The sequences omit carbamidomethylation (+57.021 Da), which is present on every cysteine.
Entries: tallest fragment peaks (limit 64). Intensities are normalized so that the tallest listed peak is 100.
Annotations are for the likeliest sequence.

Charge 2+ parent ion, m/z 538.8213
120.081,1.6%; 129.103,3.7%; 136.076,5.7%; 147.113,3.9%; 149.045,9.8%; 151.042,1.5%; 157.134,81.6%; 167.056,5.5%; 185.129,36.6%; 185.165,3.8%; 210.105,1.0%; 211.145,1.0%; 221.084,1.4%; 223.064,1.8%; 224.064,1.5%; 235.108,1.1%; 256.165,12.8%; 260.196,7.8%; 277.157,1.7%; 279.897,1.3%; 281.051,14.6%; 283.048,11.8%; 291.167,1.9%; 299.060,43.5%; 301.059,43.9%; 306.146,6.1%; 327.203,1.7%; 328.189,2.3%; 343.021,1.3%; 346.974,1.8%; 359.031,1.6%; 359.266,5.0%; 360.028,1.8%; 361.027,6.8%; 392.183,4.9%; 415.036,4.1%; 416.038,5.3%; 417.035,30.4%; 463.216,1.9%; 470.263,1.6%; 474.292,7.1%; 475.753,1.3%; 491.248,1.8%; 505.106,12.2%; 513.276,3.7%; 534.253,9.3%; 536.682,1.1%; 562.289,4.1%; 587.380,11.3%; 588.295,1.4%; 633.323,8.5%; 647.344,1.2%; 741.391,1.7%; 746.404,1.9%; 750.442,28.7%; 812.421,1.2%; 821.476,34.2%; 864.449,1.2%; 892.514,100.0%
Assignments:
147.113: y(1)
260.196: y(2)
359.266: y(3)
474.292: y(4)
587.380: y(5)
750.442: y(6)
821.476: y(7)
892.514: y(8)
185.129: b(2)
256.165: b(3)
327.203: b(4)
129.103: y(1)-H2O
157.134: a(2)
235.108: int(AY)
277.157: int(YL)
306.146: int(AAY)
328.189: int(LDV)
392.183: int(YLD)
463.216: int(AYLD)
491.248: int(YLDV)
136.076: imm Y
Peptide call: AIAAYLDVLK (0.99)
Mass error: +0.3 ppm; Intensity explained: 59%; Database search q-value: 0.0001; Stretches of unproven order: A1-I2

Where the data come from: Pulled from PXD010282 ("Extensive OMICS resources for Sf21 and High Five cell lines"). Organisms in this study: Spodoptera frugiperda and Trichoplusia ni. Peptides were generated by digestion with trypsin. These are deconvoluted peaks, so an ion of higher charge, the precursor included, can appear at its 1+ m/z.